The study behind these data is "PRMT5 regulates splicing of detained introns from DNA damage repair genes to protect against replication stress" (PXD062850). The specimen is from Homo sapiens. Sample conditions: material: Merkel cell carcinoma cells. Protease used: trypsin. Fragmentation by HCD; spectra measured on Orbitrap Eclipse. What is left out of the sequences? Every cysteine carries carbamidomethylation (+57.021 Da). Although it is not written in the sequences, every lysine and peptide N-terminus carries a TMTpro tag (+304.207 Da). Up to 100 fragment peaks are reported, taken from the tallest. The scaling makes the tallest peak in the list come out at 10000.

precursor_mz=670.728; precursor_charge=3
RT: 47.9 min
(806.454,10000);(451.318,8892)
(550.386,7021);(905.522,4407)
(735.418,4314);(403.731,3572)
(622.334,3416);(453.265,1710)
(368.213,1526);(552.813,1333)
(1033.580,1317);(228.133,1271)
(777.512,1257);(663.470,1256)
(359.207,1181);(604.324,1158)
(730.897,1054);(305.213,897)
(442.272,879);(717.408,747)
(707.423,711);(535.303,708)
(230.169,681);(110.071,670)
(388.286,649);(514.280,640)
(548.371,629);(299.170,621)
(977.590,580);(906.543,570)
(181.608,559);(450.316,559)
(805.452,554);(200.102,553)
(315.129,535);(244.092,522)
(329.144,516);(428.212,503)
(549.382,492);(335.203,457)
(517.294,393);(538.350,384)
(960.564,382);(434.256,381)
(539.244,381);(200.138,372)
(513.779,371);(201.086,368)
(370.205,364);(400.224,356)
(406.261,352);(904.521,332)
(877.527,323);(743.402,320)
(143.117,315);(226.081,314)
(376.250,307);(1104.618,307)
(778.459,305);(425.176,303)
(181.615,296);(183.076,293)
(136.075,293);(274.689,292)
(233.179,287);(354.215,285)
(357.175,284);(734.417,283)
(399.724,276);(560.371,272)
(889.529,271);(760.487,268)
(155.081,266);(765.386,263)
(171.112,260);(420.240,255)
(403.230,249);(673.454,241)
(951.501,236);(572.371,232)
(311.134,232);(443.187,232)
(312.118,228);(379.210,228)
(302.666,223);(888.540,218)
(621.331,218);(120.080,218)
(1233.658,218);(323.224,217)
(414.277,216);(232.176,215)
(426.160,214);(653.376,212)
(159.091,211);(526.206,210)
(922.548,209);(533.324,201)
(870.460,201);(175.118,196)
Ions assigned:
143.117 int(AV-CO)
171.112 int(AV)
183.076 int(AE-H2O)
200.102 int(QA)
200.138 int(VQ-CO)
201.086 int(AE)
226.081 int(EN-H2O)
228.133 int(VQ)
244.092 int(EN)
299.170 int(AVQ)
305.213 tag ion
311.134 int(QAE-H2O)
315.129 int(AEN)
329.144 int(QAE)
357.175 int(ENL)
370.205 int(AVQA)
406.261 b1
428.212 int(VQAE)
443.187 int(QAEN)
451.318 y1
517.294 b2-H2O
535.303 b2
550.386 y2
604.324 b3-H2O
622.334 b3
663.470 y3
707.423 a4
717.408 b4-H2O
735.418 b4
760.487 y4-NH3
777.512 y4
778.459 a5
806.454 b5
877.527 a6
888.540 y5-H2O
889.529 y5-NH3
905.522 b6
960.564 y6-NH3
977.590 y6
1033.580 b7
1104.618 b8
1233.658 b9
First choice: TESIAVQAENLVK - very strong, 99%
Bonds covered: 12 of 12
Protein match: Nesprin-1 (SYNE1, Q8NF91)
Residues: 1389-1401
Species: Homo sapiens
Order not shown by the fragments: none